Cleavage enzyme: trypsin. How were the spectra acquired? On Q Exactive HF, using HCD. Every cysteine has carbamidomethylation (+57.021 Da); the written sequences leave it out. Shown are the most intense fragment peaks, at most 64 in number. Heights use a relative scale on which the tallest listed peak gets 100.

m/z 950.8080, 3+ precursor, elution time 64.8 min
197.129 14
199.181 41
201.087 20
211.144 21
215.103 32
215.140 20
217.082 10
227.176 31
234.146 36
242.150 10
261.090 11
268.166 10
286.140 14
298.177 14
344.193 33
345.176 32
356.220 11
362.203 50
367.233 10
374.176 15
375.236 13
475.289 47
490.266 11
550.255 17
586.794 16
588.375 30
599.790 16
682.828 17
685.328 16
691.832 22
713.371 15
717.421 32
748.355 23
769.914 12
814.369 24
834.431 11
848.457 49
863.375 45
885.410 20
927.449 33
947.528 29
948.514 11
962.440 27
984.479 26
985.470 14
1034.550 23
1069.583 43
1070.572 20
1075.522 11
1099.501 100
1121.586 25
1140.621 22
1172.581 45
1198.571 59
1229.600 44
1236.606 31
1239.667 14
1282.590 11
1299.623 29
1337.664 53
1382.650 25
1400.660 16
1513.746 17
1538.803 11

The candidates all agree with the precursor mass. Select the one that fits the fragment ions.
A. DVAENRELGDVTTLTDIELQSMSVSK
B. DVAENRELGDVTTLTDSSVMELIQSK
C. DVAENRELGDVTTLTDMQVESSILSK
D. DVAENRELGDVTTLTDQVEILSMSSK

B; DVAENRELGDVTTLTDSSVMELIQSK.

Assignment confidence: confident
Annotation:
* 1099.501 = b10
* 1198.571 = b11
* 1337.664 = y12
* 362.203 = y3
* 848.457 = y7
* 475.289 = y4
* 199.181 = int(LI-CO)
* 234.146 = y2
* 344.193 = y3-H2O
* 927.449 = b8
* 717.421 = y6
* 345.176 = y3-NH3
* 215.103 = b2
* 1236.606 = y11
* 227.176 = int(LI)
* 588.375 = y5
* 947.528 = y8
* 1299.623 = b12
* 984.479 = b9
* 1121.586 = y10
* 1382.650 = b13-H2O
* 814.369 = b7
* 1034.550 = y9
* 691.832 = b13-H2O++
* 215.140 = int(TL)
* 201.087 = int(AE)
* 550.255 = b10++
* 1513.746 = b14
* 685.328 = b6
* 1400.660 = b13
* 599.790 = b11++
* 374.176 = int(MEL)
* 286.140 = b3
* 197.129 = int(TL-H2O)
* 261.090 = int(ME)
* 1282.590 = b12-NH3
* 356.220 = int(ELI)
* 242.150 = int(IQ)
* 217.082 = int(TD)